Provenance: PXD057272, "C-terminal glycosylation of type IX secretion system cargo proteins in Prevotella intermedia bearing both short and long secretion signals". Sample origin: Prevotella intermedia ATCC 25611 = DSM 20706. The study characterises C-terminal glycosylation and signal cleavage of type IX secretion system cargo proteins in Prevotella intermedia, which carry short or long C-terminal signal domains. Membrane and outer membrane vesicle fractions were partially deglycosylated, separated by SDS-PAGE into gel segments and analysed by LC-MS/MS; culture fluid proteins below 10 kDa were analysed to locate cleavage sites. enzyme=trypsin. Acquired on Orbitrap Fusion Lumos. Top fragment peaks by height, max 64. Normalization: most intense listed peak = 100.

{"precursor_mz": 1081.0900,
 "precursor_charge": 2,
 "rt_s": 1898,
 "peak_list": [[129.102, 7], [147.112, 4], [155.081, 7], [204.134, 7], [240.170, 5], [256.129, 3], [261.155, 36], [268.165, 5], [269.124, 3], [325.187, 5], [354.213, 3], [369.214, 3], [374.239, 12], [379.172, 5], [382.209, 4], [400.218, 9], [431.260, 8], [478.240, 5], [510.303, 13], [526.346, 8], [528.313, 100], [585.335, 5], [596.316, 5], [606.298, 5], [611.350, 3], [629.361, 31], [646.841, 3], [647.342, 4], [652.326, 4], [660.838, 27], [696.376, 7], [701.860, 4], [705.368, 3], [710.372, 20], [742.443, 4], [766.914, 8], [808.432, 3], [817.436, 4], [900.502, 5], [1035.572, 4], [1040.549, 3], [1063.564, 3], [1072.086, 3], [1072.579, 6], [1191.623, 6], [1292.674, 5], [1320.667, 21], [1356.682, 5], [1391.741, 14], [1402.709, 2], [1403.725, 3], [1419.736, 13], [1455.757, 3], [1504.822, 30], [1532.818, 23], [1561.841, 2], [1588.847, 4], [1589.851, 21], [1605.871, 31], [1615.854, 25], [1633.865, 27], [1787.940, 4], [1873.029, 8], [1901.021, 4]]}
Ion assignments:
147.11 → y1
204.13 → y2
261.16 → y3
374.24 → y4
431.26 → y5
528.31 → y6
629.36 → y7
742.44 → y8
526.35 → b4
900.50 → b7
1063.56 → b8
1191.62 → b9
596.32 → b9++
1320.67 → b10
660.84 → b10++
1419.74 → b11
710.37 → b11++
1532.82 → b12
766.91 → b12++
1633.87 → b13
817.44 → b13++
1787.94 → b15
1901.02 → b16
129.10 → y1-H2O
611.35 → y7-H2O
652.33 → b10-NH3++
1402.71 → b11-NH3
701.86 → b11-NH3++
1615.85 → b13-H2O
808.43 → b13-H2O++
1035.57 → a8
1292.67 → a10
1391.74 → a11
1504.82 → a12
1605.87 → a13
1873.03 → a16
1072.09 → parent-H2O++
1072.58 → parent-NH3++
155.08 → int. PG
256.13 → int. TPG
268.17 → int. PGI
325.19 → int. PGIG
369.21 → int. ITPG
382.21 → int. PGIGG
Peptide call: KLQRPYNYQEVITPGIGGK
Confidence: high, 99%
Other candidates: none in contention
Mods: none | Formula: C98H157N27O28 | Theoretical neutral mass: 2160.1691 Da | Error: -1.7 ppm | Cleavages seen: 13 of 18 | Protein match: Threonine--tRNA ligase (thrS, A0A0S3UHV0) | Position in protein: 285-303 | Taxon: Prevotella intermedia